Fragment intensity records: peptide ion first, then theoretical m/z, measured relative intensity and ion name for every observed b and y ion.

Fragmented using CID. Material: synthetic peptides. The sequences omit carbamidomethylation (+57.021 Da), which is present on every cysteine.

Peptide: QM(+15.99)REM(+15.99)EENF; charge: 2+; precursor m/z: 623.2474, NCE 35
280.129   22 y2
281.126   5 b4++
409.172   5 y3
419.165   3 b6++
432.202   3 b3
483.686   19 b7++
538.214   8 y4
540.708   100 b8++
559.218   3 y8++
561.245   5 b4
685.250   3 y5
708.280   8 b5
837.323   8 b6
966.366   24 b7
970.393   5 y7

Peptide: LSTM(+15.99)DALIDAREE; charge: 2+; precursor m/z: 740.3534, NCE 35
277.103   3 y2
433.204   22 y3
449.206   4 b4
504.241   46 y4
516.254   3 y9++
564.233   10 b5
589.772   7 y10++
602.306   5 b11++
619.268   100 y5
635.271   13 b6
640.295   41 y11++
666.827   28 b12++
683.811   17 y12++
732.352   71 y6
748.355   7 b7
845.436   41 y7
861.439   28 b8
916.473   22 y8
976.466   13 b9
1031.500   17 y9
1047.503   9 b10
1178.536   5 y10
1203.604   10 b11
1279.583   2 y11

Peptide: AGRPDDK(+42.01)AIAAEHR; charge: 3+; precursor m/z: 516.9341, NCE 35
156.593   2 y2++
175.119   4 y1
256.632   4 y4++
285.167   2 b3
292.151   11 y5++
312.178   30 y2
348.693   17 y6++
382.220   7 b4
384.212   4 y7++
391.693   22 b7++
427.212   60 b8++
441.220   18 y3
469.264   24 y8++
483.754   45 b9++
497.247   7 b5
512.258   29 y4
526.778   2 y9++
554.791   5 b11++
583.295   100 y5
584.291   20 y10++
612.274   7 b6
619.312   2 b12++
632.818   3 y11++
687.842   10 b13++
696.379   35 y6
710.868   2 y12++
767.416   11 y7
782.379   11 b7
853.416   51 b8
966.500   9 b9
1037.537   2 b10
1237.617   1 b12

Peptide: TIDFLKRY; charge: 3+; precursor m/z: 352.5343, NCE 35
169.595   2 y2++
215.139   6 b2
330.166   1 b3
363.719   6 y5++
421.232   100 y6++
477.774   27 y7++